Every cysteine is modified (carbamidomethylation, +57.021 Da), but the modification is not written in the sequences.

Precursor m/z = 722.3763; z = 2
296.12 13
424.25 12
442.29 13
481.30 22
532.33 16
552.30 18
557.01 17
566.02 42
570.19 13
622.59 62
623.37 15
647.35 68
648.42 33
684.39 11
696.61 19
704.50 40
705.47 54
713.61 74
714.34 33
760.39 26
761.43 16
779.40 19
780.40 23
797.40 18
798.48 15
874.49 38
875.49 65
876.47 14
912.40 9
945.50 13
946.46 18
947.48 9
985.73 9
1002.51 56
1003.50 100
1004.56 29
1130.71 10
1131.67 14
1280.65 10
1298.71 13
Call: EALQGANLN(deam)GSQIK [very strong, 99%]
PTMs: deamidation on N9; Chemical formula: C60H102N18O23; Calculated monoisotopic mass: 1442.7365 Da; Precursor error: +1.1 ppm; Observed mass: 1442.738 Da; Residues whose order the peaks leave open: E1-A2, G10-K14
Marked peaks:
296.12,b3-H2O
424.25,b4-H2O
442.29,b4
481.30,b5-H2O
532.33,y5
552.30,b6-H2O
557.01,y11-H2O++
566.02,y11++
570.19,b6
622.59,y12++
647.35,y6
648.42,y6 13C
684.39,b7
713.61,precursor-H2O++
714.34,precursor-NH3++
760.39,y7
761.43,y7 13C
779.40,b8-H2O
780.40,b8-NH3
797.40,b8
874.49,y8
912.40,b9
945.50,y9
1002.51,y10
1130.71,y11
1280.65,b13-NH3

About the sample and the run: In terms of species, the sample is from Arabidopsis thaliana. The protease used was trypsin. The data come from LTQ Orbitrap Velos. The fragment scans are low resolution (about ±0.5 m/z).